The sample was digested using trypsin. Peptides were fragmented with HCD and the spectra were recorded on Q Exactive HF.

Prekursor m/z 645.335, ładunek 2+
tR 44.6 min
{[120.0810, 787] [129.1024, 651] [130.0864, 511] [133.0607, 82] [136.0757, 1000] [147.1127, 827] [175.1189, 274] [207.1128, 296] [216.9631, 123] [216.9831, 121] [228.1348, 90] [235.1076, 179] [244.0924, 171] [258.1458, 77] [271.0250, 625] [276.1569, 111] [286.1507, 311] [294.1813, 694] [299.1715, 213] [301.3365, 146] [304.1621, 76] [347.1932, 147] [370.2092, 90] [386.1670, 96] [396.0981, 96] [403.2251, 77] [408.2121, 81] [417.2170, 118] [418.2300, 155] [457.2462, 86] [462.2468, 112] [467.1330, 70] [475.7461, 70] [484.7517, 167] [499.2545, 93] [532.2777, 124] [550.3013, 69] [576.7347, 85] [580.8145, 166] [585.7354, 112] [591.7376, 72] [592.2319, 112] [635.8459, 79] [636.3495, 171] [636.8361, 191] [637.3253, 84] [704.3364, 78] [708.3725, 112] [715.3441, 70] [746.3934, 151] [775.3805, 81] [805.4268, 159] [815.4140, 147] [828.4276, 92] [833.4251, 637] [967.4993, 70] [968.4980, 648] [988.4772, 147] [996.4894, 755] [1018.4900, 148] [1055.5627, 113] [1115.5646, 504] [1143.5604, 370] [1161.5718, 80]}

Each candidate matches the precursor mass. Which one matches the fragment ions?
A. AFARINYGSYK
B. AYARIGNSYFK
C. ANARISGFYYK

(B)
Matched b and y ions by option: 2 for A, 13 for B and 2 for C.

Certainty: 99%
Peak identities:
immonium F: 120.0810
y1-H2O: 129.1024
y1-NH3: 130.0864
immonium Y: 136.0757
y1: 147.1127
a2: 207.1128
b2: 235.1076
y2: 294.1813
b8-H2O^2+: 408.2121
b8^2+: 417.2170
y3: 457.2462
b4: 462.2468
y6: 715.3441
b7: 746.3934
a8: 805.4268
b8-H2O: 815.4140
y7: 828.4276
b8: 833.4251
y8-NH3: 967.4993
a9: 968.4980
b9: 996.4894
y9: 1055.5627
a10: 1115.5646
b10: 1143.5604